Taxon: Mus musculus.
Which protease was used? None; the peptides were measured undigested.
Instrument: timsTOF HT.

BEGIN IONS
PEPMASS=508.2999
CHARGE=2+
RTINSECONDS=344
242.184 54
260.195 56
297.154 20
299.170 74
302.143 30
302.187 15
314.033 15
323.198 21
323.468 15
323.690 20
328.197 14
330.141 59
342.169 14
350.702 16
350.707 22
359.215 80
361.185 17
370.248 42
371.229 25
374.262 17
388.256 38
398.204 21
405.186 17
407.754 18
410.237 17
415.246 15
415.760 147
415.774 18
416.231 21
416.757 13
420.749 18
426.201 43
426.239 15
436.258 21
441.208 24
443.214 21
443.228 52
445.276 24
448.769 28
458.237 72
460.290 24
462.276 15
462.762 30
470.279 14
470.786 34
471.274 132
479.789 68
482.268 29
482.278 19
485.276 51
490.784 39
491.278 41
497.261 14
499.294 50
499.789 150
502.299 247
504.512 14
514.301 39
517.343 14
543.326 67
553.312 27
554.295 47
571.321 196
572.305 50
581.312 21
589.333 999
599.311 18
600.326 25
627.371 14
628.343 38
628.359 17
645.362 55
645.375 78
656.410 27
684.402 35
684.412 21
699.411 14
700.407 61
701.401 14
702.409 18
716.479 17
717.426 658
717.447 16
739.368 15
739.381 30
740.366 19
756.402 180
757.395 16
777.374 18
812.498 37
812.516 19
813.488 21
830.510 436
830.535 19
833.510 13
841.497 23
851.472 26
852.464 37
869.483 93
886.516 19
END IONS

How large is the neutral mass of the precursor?
The value is 1014.585 Da, the product of (m/z − 1.00728) and 2.

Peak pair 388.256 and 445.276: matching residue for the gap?
With a residue mass of 57.021, glycine (G) matches the gap of 57.020.

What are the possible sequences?
1. GQLKSGGQLK - confident

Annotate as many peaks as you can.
{"y2": 260.195, "b3": 299.170, "int(SGGQ)": 330.141, "y7-NH3 2+": 350.702, "y7 2+": 359.215, "y3-H2O": 370.248, "y3-NH3": 371.229, "y3": 388.256, "b4-NH3": 410.237, "y8 2+": 415.760, "b9-H2O 2+": 426.239, "y4": 445.276, "y9-H2O 2+": 470.786, "y9-NH3 2+": 471.274, "y9 2+": 479.789, "y5-NH3": 485.276, "p-H2O 2+": 499.294, "p-NH3 2+": 499.789, "y5": 502.299, "b5": 514.301, "a6": 543.326, "b6-H2O": 553.312, "b6-NH3": 554.295, "b6": 571.321, "y6-NH3": 572.305, "y6": 589.333, "b7": 628.343, "y7-H2O": 699.411, "y7-NH3": 700.407, "y7": 717.426, "b8-NH3": 739.368, "b8": 756.402, "y8-H2O": 812.498, "y8-NH3": 813.488, "y8": 830.510, "b9-H2O": 851.472, "b9-NH3": 852.464, "b9": 869.483}

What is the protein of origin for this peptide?
Svs2 protein (Semg1, Q3B802), residues 145 to 154 (not unique: other genes encoding it, 1).